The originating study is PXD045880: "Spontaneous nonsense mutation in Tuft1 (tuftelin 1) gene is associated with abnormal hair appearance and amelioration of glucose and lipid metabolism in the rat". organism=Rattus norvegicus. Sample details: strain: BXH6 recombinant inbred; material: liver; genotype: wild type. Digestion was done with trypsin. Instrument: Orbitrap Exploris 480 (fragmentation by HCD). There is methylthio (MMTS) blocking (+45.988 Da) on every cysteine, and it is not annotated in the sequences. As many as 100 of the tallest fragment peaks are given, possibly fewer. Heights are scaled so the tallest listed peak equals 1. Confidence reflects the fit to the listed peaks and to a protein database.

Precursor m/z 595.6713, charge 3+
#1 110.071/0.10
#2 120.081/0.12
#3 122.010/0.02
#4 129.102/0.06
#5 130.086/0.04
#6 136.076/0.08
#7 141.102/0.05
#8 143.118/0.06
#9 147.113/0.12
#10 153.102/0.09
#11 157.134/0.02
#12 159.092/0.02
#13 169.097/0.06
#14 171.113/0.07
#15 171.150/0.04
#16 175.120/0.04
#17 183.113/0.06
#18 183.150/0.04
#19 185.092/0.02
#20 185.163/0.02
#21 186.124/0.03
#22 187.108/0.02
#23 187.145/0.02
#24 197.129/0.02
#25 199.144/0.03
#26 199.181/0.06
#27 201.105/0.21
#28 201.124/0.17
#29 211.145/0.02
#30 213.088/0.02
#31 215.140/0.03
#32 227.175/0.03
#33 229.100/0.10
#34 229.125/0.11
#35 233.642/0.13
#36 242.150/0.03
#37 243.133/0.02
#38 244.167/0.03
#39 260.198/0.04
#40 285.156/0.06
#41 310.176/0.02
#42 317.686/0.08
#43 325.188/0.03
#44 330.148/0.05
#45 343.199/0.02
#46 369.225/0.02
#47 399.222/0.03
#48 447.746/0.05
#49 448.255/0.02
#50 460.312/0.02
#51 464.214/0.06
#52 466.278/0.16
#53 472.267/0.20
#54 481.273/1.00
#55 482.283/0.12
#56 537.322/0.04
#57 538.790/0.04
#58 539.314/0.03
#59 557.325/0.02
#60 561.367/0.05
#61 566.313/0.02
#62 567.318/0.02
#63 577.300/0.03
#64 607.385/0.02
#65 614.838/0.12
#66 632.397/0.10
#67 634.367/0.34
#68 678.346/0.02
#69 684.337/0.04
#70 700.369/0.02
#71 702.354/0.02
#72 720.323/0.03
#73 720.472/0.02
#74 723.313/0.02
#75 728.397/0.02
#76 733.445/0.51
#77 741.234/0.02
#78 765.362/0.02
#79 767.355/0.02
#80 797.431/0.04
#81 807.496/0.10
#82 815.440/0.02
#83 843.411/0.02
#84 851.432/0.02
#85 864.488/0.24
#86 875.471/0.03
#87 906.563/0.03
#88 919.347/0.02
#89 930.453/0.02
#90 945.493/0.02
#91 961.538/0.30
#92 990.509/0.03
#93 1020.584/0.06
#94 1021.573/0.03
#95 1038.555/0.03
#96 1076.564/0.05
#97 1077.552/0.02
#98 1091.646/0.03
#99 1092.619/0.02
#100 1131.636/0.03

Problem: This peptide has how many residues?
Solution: The peptide has 18 residues.

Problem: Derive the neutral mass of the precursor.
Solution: 1783.992 Da, i.e. (m/z − 1.00728) × 3.

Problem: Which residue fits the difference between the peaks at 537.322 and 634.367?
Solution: The difference is 97.045, which corresponds to proline (P), residue mass 97.053.

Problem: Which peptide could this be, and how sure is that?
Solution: AGLTLTPPEGTLPAPPPR
Conf.: firm, 99%

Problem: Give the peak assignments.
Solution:
ion	m/z
y1	175.120
y4++	233.642
b3	242.150
y6++	317.686
b4-H2O	325.188
b4	343.199
y3	369.225
y4	466.278
y5	537.322
b6-H2O	539.314
b6	557.325
y11++	566.313
y12++	614.838
y6	634.367
b11	1038.555
Likely interfering peptide: LDPMTATSLLK, 2+, precursor 595.33. Ions: y1 147.113, y2 260.198, y4 460.312, y6 632.397, y7 733.445, y8 864.488, y9 961.538, y10 1076.564